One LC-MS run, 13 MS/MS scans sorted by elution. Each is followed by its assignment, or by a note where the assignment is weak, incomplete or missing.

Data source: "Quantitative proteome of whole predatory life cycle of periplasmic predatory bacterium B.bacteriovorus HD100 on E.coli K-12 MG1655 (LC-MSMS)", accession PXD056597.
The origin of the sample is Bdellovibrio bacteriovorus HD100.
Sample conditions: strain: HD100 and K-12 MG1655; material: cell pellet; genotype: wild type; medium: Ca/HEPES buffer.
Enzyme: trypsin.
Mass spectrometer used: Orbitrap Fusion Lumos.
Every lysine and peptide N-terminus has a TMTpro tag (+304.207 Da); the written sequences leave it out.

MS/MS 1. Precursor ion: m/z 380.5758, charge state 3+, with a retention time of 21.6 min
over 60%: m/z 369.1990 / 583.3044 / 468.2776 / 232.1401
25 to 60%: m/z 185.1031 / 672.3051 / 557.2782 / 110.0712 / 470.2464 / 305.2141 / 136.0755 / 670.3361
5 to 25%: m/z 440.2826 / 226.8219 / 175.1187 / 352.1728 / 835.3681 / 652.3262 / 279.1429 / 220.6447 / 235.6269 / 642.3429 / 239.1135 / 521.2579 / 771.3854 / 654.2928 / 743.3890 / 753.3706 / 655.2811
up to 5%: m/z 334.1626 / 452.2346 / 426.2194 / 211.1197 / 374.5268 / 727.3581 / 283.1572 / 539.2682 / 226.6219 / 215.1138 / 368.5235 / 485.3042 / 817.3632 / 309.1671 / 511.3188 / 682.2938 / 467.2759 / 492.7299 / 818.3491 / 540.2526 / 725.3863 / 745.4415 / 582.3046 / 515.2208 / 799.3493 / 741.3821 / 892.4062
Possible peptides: unknown

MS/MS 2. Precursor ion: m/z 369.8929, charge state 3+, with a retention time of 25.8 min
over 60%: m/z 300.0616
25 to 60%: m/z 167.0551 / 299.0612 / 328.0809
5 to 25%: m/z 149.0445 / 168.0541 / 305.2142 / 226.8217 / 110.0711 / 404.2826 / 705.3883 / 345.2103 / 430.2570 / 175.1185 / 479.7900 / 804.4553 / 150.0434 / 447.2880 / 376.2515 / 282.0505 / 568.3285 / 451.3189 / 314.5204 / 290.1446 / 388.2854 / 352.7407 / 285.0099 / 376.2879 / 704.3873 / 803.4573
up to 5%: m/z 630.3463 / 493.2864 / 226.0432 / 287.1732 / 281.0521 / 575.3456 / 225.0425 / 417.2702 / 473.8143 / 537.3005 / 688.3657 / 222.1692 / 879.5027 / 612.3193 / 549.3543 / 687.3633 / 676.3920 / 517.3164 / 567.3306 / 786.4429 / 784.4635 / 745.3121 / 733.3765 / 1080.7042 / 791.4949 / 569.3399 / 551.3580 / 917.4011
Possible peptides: unknown

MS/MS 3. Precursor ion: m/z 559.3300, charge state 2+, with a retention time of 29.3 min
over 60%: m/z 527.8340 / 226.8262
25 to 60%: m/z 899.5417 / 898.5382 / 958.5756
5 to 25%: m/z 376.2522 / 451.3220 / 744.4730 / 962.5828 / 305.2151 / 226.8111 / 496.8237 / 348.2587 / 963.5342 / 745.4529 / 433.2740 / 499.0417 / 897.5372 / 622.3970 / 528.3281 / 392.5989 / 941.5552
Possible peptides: no peptide assigned

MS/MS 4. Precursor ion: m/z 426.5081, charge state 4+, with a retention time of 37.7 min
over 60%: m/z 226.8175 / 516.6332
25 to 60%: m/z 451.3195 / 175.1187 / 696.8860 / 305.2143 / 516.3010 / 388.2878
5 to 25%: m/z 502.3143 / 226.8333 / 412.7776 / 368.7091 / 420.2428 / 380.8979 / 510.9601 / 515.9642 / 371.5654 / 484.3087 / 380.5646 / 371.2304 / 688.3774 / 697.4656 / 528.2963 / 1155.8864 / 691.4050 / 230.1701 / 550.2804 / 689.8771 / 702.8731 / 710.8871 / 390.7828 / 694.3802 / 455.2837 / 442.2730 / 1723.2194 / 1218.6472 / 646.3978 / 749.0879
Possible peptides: unassigned

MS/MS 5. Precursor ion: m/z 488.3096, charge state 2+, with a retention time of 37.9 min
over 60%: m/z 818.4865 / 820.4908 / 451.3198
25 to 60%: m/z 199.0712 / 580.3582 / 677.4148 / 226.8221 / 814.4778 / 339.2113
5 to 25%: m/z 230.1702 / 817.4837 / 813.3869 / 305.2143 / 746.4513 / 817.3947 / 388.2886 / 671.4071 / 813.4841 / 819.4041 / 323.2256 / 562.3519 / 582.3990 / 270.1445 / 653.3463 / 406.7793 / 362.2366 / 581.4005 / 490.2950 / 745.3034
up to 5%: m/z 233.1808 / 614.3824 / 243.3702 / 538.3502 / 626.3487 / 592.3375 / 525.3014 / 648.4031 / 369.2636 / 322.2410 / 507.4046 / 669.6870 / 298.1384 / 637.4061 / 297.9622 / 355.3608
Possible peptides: no reliable match

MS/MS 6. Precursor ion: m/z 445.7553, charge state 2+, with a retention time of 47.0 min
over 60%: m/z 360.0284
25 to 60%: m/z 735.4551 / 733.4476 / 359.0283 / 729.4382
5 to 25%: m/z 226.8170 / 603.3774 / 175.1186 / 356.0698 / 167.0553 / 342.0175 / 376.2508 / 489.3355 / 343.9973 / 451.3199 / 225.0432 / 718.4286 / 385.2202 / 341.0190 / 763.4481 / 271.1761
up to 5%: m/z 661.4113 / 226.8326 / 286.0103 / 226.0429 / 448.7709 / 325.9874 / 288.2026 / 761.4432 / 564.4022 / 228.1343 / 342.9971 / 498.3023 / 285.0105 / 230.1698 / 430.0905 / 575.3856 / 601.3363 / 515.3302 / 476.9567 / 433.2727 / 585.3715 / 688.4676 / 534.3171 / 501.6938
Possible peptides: unknown

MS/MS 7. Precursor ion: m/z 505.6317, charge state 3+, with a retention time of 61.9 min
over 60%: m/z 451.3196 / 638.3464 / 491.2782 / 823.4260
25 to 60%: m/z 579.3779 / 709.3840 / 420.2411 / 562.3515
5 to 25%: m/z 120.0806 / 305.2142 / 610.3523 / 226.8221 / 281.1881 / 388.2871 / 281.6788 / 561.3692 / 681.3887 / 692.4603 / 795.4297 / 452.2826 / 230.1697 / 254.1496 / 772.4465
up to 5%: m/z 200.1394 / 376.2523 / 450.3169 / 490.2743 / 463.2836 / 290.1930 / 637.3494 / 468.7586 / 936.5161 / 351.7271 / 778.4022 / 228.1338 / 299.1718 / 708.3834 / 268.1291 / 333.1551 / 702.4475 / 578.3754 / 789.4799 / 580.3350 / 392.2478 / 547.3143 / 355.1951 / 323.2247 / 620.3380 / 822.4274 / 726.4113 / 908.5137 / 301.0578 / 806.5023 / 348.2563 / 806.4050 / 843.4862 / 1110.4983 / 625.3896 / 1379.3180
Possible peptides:
* FQENIQK [0.75]
* another sequence or form [0.25]
Annotation: 451.32 (y1) | 823.43 (b4) | 579.38 (y2) | 709.38 (b3) | 562.35 (y2-NH3) | 120.08 (imm(F)) | 305.21 (whole tag) | 281.68 (y2-NH3++) | 561.37 (y2-H2O) | 681.39 (a3) | 692.46 (y3) | 795.43 (a4) | 452.28 (b1) | 200.14 (internal NI-CO) | 290.19 (y2++) | 936.52 (b5) | 228.13 (internal NI) | 789.48 (y4-NH3) | 580.34 (b2) | 908.51 (a5) | 806.50 (y4) | 806.41 (b4-NH3)

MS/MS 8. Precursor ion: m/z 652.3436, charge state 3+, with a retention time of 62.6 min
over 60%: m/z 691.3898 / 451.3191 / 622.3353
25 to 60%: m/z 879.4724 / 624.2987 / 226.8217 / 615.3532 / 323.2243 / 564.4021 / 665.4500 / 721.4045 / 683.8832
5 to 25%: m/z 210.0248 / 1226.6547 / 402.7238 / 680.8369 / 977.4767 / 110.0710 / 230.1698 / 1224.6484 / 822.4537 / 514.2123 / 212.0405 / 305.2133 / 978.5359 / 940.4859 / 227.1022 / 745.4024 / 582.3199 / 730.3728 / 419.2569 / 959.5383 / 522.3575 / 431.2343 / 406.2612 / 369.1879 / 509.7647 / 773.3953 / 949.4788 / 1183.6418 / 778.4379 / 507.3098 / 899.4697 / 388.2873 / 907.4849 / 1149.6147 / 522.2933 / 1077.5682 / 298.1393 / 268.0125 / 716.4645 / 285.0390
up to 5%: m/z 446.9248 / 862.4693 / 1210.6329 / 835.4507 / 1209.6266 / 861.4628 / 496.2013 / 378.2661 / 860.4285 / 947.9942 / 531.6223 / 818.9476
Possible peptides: none found

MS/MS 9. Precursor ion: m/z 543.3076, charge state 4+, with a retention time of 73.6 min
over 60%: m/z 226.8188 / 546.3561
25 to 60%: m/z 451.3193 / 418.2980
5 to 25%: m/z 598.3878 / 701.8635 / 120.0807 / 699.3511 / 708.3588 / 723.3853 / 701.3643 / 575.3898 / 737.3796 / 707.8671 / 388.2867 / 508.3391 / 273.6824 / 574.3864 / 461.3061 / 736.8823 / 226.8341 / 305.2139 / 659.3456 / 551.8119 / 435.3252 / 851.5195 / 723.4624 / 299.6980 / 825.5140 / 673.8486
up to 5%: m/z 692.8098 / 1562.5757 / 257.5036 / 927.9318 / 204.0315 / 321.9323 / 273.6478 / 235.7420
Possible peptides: not identified

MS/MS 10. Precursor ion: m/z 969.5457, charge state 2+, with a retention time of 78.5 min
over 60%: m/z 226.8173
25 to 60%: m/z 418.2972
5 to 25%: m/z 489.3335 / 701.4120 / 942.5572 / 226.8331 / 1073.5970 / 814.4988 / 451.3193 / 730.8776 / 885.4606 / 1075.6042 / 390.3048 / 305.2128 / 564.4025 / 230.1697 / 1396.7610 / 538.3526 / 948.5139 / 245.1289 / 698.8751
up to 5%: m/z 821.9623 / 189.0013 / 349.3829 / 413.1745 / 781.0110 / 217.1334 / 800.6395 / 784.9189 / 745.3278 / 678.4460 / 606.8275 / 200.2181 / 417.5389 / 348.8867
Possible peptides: none found
A peptide near this m/z would explain some peaks: IAPDLQMPFEPSHENM(+15.99)ANLK, charge 3, m/z 969.51; its peaks: 451.32 (y1) | 489.33 (b2) | 564.40 (y2) | 678.45 (y3) | 701.41 (b4) | 814.50 (b5) | 942.56 (b6) | 1073.60 (b7)

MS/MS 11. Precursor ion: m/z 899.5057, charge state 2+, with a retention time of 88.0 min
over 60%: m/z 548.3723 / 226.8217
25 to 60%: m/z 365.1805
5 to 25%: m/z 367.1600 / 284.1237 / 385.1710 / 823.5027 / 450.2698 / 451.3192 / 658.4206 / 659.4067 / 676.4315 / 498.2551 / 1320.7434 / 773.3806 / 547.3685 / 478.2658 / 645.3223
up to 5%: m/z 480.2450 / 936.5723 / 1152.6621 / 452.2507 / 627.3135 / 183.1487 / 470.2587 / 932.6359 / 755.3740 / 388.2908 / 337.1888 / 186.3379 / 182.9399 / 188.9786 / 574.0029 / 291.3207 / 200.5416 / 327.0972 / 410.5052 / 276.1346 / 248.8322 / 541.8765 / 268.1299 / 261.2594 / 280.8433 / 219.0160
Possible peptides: unknown

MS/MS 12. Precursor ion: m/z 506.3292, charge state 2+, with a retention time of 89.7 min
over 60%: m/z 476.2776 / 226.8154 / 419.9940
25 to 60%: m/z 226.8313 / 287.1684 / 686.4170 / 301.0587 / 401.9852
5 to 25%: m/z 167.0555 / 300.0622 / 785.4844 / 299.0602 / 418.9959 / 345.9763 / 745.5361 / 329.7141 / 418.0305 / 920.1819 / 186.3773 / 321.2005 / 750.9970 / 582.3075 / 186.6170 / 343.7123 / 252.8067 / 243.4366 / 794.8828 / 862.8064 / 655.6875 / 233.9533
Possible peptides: no confident match

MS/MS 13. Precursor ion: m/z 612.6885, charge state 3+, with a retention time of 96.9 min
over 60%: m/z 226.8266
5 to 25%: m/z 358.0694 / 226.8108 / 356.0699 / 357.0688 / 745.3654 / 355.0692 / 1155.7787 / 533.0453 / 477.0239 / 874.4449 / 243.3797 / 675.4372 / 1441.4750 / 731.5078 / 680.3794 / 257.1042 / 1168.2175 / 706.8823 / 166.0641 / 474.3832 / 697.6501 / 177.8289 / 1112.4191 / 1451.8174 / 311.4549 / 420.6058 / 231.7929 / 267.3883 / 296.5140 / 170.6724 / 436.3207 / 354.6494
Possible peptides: no reliable match